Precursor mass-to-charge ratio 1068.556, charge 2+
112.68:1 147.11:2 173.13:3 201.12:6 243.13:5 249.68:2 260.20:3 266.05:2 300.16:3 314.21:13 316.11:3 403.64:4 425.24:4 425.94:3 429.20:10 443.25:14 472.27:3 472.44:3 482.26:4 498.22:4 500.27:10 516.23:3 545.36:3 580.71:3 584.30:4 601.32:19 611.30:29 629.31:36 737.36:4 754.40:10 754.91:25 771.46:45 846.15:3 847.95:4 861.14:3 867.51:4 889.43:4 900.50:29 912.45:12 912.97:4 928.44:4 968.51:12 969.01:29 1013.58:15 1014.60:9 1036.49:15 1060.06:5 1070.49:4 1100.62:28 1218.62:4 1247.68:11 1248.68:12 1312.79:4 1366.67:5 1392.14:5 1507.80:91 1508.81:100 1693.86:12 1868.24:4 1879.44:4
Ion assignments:
147.11 → y1
173.13 → a2
201.12 → b2
243.13 → LE internal
260.20 → y2
300.16 → LEG internal
314.21 → b3
316.11 → EGQ[+0.9840] internal
425.24 → b4-H2O
429.20 → LEGQ[+0.9840] internal
443.25 → b4
472.27 → a5
482.26 → b5-H2O
500.27 → b5
545.36 → y5
601.32 → a6
611.30 → b6-H2O
629.31 → b6
754.40 → y13²⁺
771.46 → y7
889.43 → b8
900.50 → y8
1013.58 → y9
1036.49 → b9
1100.62 → y10
1247.68 → y11
1248.68 → y11+i
1507.80 → y13
1508.81 → y13+i
1693.86 → y15
Rank 1: SILEGQ[+0.9840]PYFSIEPETAIIK
Match probability: 99%
Calculated mass: 2135.1038 Da
Backbone bonds with an ion: 13 of 18
From protein: Cadherin-8 (CDH8, P55286)
Residues: 208-226
Precursor neutral mass: 2135.097 Da

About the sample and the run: Source organism: Homo sapiens. MS/MS fragmentation: HCD.